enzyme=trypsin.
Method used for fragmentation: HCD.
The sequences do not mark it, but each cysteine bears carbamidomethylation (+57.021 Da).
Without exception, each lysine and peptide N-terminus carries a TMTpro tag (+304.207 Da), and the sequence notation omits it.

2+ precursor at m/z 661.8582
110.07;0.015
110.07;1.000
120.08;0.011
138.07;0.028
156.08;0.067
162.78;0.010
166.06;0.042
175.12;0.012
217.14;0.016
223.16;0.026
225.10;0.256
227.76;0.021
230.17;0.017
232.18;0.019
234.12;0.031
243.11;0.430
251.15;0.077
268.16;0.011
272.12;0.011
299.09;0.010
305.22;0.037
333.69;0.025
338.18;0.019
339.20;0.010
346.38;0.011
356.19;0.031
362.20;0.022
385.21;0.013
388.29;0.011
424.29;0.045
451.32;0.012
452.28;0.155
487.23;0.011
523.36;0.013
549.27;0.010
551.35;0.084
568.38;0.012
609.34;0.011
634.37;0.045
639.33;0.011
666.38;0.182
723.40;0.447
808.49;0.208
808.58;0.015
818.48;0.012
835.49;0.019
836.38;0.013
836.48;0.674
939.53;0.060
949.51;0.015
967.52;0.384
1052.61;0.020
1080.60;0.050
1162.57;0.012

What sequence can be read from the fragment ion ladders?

For the precursor at m/z 661.8582 in charge state 2+, the neutral mass is 1321.702 Da.

y series, read from the C-terminus, starting from water plus a proton (19.018):
y2 243.11: +224.09 = possibly H + S
y3 356.19: +113.08 = L/I
y4 487.23: +131.04 = M
The gap from the last y ion to the whole peptide (MH+) is 835.48, which corresponds to a gap, left open

b series from the N-terminal end, starting value H+ (1.007):
b1 452.28: +451.27 = F with the terminal +304.21
b2 551.35: +99.07 = V
b3 666.38: +115.03 = D
b4 723.40: +57.02 = G
b5 836.48: +113.08 = L/I
b6 967.52: +131.04 = M
b7 1080.60: +113.08 = L/I
The last b ion falls 224.10 short of MH+ minus water, which corresponds to possibly H + S

From these steps alone: FVDGLML{224.09}. I and L are not distinguished.

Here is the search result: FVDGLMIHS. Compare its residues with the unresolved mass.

The gap of 224.09 is HS, calculated 224.091.
Total: 1321.702 Da calculated, 1321.702 Da from the precursor.

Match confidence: 99%
Peaks accounted for: 110.07: imm(H), 120.08: imm(F), 223.16: IH-CO internal, 225.10: y2-H2O, 243.11: y2, 251.15: IH internal, 272.12: VDG internal, 305.22: whole tag, 338.18: y3-H2O, 356.19: y3, 385.21: VDGL internal, 424.29: a1, 452.28: b1, 487.23: y4, 523.36: a2, 551.35: b2, 609.34: b8^2, 639.33: y6-H2O, 666.38: b3, 723.40: b4, 808.49: a5, 818.48: b5-H2O, 836.48: b5, 939.53: a6, 949.51: b6-H2O, 967.52: b6, 1052.61: a7, 1080.60: b7